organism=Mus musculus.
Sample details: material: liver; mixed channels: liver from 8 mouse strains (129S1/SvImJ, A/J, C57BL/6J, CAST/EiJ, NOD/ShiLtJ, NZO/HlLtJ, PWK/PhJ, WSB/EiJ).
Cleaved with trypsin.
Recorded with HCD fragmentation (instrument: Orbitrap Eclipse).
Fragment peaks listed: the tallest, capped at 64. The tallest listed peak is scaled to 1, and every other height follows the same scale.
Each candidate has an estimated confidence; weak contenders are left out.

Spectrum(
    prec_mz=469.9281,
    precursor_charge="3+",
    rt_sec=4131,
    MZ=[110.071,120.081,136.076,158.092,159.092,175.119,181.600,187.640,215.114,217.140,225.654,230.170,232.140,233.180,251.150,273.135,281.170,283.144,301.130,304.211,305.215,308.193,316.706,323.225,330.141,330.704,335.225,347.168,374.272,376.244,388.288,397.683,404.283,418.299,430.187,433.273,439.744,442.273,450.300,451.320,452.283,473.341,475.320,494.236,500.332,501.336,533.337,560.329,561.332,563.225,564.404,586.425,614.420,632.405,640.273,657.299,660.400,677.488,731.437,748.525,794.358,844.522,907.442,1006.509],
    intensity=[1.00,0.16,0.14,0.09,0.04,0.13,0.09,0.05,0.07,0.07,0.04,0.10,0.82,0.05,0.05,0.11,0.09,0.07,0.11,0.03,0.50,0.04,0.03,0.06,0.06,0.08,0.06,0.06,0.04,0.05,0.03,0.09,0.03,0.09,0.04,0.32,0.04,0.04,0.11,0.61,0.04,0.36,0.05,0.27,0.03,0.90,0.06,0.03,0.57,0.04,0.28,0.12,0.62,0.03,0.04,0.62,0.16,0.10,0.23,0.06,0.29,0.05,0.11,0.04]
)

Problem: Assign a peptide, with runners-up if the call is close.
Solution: (+304.21)-PVLHYFDGR
Estimated confidence: 0.99

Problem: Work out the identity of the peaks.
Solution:
110.071,H immonium
120.081,F immonium
136.076,Y immonium
158.092,y1-NH3
175.119,y1
215.114,y2-NH3
232.140,y2
251.150,LH internal
273.135,HY-CO internal
301.130,HY internal
305.215,cleaved tag
330.141,y3-NH3
347.168,y3
374.272,a1
376.244,b4++
397.683,y6++
473.341,a2
494.236,y4
501.336,b2
563.225,HYFD internal
586.425,a3
614.420,b3
640.273,y5-NH3
657.299,y5
794.358,y6
907.442,y7
1006.509,y8

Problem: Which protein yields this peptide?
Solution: Glutathione S-transferase A3 (Gsta3, P30115), residues 5 to 13.

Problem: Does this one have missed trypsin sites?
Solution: No site was missed.

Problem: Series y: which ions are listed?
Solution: y1, y2, y3, y4, y5, y6, y7 and y8.

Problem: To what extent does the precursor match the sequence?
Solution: Theoretical m/z = 469.9283, thus error = -0.5 ppm.